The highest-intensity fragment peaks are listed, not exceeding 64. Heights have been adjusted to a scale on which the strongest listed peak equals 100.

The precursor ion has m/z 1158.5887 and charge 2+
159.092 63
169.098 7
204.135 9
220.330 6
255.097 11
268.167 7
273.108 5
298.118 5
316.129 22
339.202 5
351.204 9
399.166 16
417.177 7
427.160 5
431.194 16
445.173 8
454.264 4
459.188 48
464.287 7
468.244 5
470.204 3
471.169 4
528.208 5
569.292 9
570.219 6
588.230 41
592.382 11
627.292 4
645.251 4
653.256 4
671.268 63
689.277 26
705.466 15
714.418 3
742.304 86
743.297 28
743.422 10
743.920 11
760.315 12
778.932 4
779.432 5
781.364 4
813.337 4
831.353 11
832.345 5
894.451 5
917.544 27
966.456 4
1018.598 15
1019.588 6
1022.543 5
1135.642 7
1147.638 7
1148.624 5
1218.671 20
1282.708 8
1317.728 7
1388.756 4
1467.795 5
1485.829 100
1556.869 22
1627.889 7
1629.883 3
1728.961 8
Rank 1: (+42.01)-TEWETAAPAVAETPDIKLFGK
Conf.: 0.99
Runners-up: none in contention
Modified residues: acetylation on the N-terminus
Formula: C106H162N24O34
Intensity explained: 88%
Bonds covered: 16 of 20
Organism: Homo sapiens
Neutral mass: 2315.163 Da
Stretches of unproven order: T1-E2, P8-A9, P14-D15, G20-K21
Peak annotations:
| m/z | ion |
|---|---|
| 159.092 | immonium W |
| 169.098 | internal AP |
| 204.135 | y2 |
| 255.097 | b2-H2O |
| 268.167 | internal PAV |
| 273.108 | b2 |
| 298.118 | internal EW-H2O |
| 316.129 | internal EW |
| 339.202 | internal APAV |
| 351.204 | y3 |
| 399.166 | internal WET-H2O |
| 417.177 | internal WET |
| 427.160 | internal EWE-H2O |
| 431.194 | a3 |
| 445.173 | internal EWE |
| 454.264 | internal PDIK |
| 459.188 | b3 |
| 464.287 | y4 |
| 468.244 | internal PAVAE |
| 569.292 | internal PAVAET |
| 570.219 | b4-H2O |
| 588.230 | b4 |
| 592.382 | y5 |
| 671.268 | b5-H2O |
| 689.277 | b5 |
| 705.466 | y6 |
| 714.418 | internal PDIKLF |
| 742.304 | b6-H2O |
| 743.422 | y14^2+ |
| 743.920 | y14^2+ 13C |
| 760.315 | b6 |
| 778.932 | y15^2+ |
| 779.432 | y15^2+ 13C |
| 813.337 | b7-H2O |
| 831.353 | b7 |
| 917.544 | y8 |
| 1018.598 | y9 |
| 1022.543 | y19^2+ |
| 1147.638 | y10 |
| 1218.671 | y11 |
| 1317.728 | y12 |
| 1485.829 | y14 |
| 1556.869 | y15 |
| 1627.889 | y16 |
| 1728.961 | y17 |

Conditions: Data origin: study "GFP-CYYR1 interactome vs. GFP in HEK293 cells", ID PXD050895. Sampled organism(s): Homo sapiens. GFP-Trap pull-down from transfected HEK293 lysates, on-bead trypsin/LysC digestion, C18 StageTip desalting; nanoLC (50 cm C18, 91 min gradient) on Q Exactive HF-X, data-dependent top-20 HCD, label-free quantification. Sample conditions: strain: HEK293; material: cell lysate; extract: GFP-Trap affinity pull-down. Proteolysis: trypsin. How were the spectra acquired? On Q Exactive HF-X, using HCD.